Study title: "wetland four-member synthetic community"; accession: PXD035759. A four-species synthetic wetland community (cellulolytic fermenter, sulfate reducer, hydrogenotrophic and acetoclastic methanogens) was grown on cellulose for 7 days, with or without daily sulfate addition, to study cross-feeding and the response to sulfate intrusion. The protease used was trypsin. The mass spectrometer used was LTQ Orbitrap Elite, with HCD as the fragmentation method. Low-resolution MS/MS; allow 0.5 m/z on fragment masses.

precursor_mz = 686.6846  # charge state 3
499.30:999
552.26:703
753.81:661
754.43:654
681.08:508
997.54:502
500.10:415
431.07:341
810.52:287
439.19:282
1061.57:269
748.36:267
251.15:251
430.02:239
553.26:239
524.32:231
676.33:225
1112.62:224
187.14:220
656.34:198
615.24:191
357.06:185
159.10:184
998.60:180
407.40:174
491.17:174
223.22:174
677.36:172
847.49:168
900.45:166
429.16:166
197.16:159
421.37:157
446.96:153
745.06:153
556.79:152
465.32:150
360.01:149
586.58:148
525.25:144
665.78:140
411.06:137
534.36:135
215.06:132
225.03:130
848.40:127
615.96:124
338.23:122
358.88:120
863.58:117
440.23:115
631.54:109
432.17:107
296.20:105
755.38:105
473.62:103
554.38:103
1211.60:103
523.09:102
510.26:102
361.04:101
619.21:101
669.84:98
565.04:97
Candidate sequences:
1. DVSHLPVVVDPSHATGNWK, probability 99%
Modified residues: none; Chemical formula: C92H140N26O28; Monoisotopic mass: 2057.0330 Da; Source protein: Phospho-2-dehydro-3-deoxyheptonate aldolase (Ccel_2071, B8I3Y3); Organism: Ruminiclostridium cellulolyticum; Stretches of unproven order: D1-V2, P6-V7, A14-N17, W18-K19
Peak assignments: 159.10: imm. W | 187.14: a2 | 215.06: b2 | 407.40: y7++ | 439.19: b4 | 440.23: b4 13C | 499.30: y9++ | 524.32: a5 | 552.26: b5 | 553.26: b5 13C | 556.79: y10++ | 586.58: y16+++ | 676.33: y6 | 745.06: y14-H2O++ | 748.36: b7 | 753.81: y14++ | 810.52: y15++ | 847.49: b8 | 863.58: b17++ | 900.45: y8 | 997.54: y9 | 998.60: y9 13C | 1061.57: b10 | 1112.62: y10 | 1211.60: y11